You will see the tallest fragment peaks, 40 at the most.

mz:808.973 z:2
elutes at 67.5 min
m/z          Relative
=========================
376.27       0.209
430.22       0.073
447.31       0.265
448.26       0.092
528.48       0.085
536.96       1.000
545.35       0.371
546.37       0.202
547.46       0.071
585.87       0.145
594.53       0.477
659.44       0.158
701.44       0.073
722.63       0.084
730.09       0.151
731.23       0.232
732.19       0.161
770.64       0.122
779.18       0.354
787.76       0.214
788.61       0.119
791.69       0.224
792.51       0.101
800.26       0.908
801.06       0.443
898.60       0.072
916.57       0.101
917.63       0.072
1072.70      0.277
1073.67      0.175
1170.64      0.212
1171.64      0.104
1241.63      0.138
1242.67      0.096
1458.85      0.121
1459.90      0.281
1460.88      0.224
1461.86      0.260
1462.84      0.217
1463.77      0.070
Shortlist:
  [+229.1629]-AEDREQLVAK[+229.1629] (prob. 99%)
PTMs: a TMT 6/10/11-plex tag on the N-terminus and a TMT 6/10/11-plex tag on K10; Elemental formula: C64[13C]8H123N17[15N]2O22; Explained intensity: 59%; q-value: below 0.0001; Protein: Dehydrogenase/reductase SDR family member 2, mitochondrial (DHRS2, Q13268); Protein positions: 97-106; Organism: Homo sapiens; Measured neutral mass: 1615.931 Da; Order not shown by the fragments: A1-E2, E5-Q6
Marked peaks: {"y1": 376.27, "b2": 430.22, "y2": 447.31, "y2 M+1": 448.26, "y7(2+)": 536.96, "b3": 545.35, "y3": 546.37, "y3 M+1": 547.46, "y8(2+)": 594.53, "y4": 659.44, "b4": 701.44, "precursor-H2O(2+)": 800.26, "y6-H2O": 898.60, "y6": 916.57, "y6 M+1": 917.63, "y7": 1072.70, "y7 M+1": 1073.67, "b8": 1170.64, "b8 M+1": 1171.64, "b9": 1241.63, "b9 M+1": 1242.67}

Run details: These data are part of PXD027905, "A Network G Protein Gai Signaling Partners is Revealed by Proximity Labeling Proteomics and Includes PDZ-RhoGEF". Sample: Homo sapiens. The protease used was trypsin. Fragment spectra were generated by CID and measured on Orbitrap Fusion. Fragments were measured at unit resolution, so match them within 0.5 m/z.